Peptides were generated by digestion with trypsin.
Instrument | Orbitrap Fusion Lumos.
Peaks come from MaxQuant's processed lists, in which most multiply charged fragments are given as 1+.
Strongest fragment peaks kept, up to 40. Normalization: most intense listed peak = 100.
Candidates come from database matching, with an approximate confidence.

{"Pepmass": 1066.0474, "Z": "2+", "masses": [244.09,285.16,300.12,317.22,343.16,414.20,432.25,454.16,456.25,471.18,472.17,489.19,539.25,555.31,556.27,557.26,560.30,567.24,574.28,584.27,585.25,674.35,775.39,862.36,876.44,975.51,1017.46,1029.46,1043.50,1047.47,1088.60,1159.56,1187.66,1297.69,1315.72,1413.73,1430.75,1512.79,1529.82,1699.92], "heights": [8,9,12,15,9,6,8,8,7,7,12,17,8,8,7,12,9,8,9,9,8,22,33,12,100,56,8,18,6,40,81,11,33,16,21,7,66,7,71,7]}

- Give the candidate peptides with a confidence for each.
  #1 STENGIVDQVLVTTNQDGLK: 99%

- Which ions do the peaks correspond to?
  317.22 y3+ | 432.25 y4+ | 560.30 y5+ | 674.35 y6+ | 775.39 y7+ | 876.44 y8+ | 975.51 y9+ | 1088.60 y10+ | 1187.66 y11+ | 1315.72 y12+ | 1430.75 y13+ | 1529.82 y14+ | 1699.92 y16+ | 489.19 b5+ | 1043.50 b10+ | 1413.73 y13-NH3+ | 1512.79 y14-NH3+ | 300.12 b3-H2O+ | 471.18 b5-H2O+ | 472.17 b5-NH3+ | 584.27 b6-H2O+ | 585.25 b6-NH3+ | 244.09 internal EN | 285.16 internal NGI | 343.16 internal VDQ | 414.20 internal ENGI | 456.25 internal IVDQ

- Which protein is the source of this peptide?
  DNA-directed RNA polymerase II subunit RPB2 (RPB2, P08518), residues 943 to 962.

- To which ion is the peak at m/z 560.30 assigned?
  The peak at m/z 560.30 is assigned to y5+, which represents the last 5 residues (QDGLK), charge 1+.

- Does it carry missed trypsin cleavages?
  No, none.